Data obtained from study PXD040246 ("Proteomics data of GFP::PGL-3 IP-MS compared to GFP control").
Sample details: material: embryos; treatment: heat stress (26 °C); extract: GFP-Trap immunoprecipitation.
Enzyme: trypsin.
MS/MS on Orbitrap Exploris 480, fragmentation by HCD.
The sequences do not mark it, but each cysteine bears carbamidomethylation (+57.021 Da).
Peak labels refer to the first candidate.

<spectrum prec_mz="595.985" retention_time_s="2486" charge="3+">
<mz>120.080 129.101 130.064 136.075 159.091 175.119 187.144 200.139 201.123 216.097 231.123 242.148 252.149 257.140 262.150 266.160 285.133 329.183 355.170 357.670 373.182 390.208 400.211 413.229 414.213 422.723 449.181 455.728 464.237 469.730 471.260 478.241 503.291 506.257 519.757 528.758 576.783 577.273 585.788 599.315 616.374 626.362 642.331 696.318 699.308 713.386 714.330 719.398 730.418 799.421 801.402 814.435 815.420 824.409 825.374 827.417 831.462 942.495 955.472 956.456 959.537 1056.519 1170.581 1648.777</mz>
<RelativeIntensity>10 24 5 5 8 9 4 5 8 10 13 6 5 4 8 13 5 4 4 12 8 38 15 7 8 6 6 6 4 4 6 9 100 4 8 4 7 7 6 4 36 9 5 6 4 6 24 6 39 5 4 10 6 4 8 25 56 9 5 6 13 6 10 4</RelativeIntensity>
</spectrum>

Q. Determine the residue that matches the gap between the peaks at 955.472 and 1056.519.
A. Between the peaks lies a gap of 101.047, matching threonine (T), for which the residue mass is 101.048.

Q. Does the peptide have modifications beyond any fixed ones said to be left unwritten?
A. Negative.

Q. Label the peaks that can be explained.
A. 120.080: imm. F, 159.091: imm. W, 175.119: y1, 216.097: TN internal, 242.148: IQ internal, 252.149: y4 2+, 257.140: HF-CO internal, 262.150: y2, 266.160: b2, 285.133: HF internal, 329.183: TNI internal, 357.670: b5 2+, 373.182: y3-NH3, 390.208: y3, 413.229: b3, 414.213: b6 2+, 449.181: FWD internal, 469.730: b7-NH3 2+, 471.260: y8-H2O 2+, 478.241: b7 2+, 503.291: y4, 519.757: b8-H2O 2+, 528.758: b8 2+, 576.783: b9-H2O 2+, 577.273: b9-NH3 2+, 585.788: b9 2+, 599.315: b4, 616.374: y5, 642.331: b10 2+, 696.318: b5-H2O, 713.386: y6-NH3, 714.330: b5, 730.418: y6, 799.421: a6, 814.435: y7-NH3, 827.417: b6, 831.462: y7, 942.495: y8-NH3, 955.472: b7, 959.537: y8, 1056.519: b8, 1170.581: b9

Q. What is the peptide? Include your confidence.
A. KHFWDIQTNIIQSR (firm, 99%)

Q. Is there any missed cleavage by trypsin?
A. Total missed: 1 (after K1).

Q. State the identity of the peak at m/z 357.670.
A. m/z 357.670 is b5 2+: the first 5 residues (KHFWD), charge 2+.

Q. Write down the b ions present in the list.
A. b2, b3, b4, b5, b6, b7, b8, b9 and b10.